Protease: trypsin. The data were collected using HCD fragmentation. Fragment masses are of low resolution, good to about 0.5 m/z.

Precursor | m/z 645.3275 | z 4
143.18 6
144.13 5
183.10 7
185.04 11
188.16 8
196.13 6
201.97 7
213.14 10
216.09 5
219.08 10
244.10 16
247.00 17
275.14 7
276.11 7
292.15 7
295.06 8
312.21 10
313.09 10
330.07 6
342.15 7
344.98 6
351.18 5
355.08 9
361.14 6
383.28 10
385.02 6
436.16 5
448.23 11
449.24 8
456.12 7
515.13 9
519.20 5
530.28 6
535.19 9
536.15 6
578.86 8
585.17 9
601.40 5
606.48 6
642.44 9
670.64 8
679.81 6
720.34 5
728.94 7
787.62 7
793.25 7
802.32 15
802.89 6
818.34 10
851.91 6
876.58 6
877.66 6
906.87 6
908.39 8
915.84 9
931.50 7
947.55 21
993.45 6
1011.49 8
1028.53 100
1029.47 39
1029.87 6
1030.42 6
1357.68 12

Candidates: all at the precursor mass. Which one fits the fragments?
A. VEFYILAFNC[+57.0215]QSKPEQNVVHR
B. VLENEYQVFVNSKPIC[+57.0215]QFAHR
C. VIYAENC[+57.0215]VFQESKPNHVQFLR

B
Matched b and y fragment ions: 3 for A, 21 for B and 3 for C.

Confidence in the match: almost certain, 99%
Peak assignments:
| m/z | ion |
|---|---|
| 312.21 | y2 |
| 383.28 | y3 |
| 530.28 | y4 |
| 818.34 | y6 |
| 931.50 | y7 |
| 1028.53 | y8 |
| 578.86 | y9^2 |
| 1357.68 | y11 |
| 679.81 | y11^2 |
| 728.94 | y12^2 |
| 802.89 | y13^2 |
| 851.91 | y14^2 |
| 915.84 | y15^2 |
| 213.14 | b2 |
| 342.15 | b3 |
| 456.12 | b4 |
| 585.17 | b5 |
| 295.06 | y2-NH3 |
| 1011.49 | y8-NH3 |
| 947.55 | a8 |
| 1029.47 | y8 iso1 |